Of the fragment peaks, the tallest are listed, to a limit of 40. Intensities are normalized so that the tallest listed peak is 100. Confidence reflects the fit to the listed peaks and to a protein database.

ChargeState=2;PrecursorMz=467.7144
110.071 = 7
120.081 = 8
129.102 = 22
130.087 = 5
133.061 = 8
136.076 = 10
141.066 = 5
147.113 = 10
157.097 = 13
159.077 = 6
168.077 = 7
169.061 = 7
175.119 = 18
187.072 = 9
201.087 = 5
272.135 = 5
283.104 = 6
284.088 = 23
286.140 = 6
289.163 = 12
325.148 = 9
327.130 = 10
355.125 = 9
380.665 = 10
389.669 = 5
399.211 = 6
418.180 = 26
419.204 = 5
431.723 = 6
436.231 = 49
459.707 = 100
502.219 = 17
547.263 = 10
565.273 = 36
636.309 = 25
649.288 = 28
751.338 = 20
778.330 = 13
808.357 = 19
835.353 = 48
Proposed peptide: VGEFCHSR
Assignment confidence: high, 99%
Modified residues: none
Molecular formula: C39H59N13O12S
Monoisotopic mass: 933.4127 Da
Precursor error: +1.7 ppm
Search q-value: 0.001
From protein: Ubiquitin-like modifier-activating enzyme 1 (Uba1, Q02053)
Protein's organism: Mus musculus
Measured neutral mass: 933.414 Da
Peak identities: 110.071 (Imm-H); 120.081 (Imm-F); 129.102 (a2); 157.097 (b2); 175.119 (y1); 286.140 (b3); 325.148 (y5^2+); 389.669 (y6^2+); 399.211 (y3); 418.180 (y7^2+); 502.219 (y4); 649.288 (y5); 778.330 (y6); 835.353 (y7)

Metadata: The analysed material came from Mus musculus. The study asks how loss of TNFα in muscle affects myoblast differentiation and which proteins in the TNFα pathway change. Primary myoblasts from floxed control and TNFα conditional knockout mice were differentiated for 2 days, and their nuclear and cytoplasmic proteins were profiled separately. Experimental condition: material: primary myoblasts; genotype: floxed control (Tnf flox); time: 2 days differentiation; extract: cytoplasmic protein fraction. The proteins were cleaved with trypsin. Instrument: Orbitrap Exploris 480; fragmentation: HCD.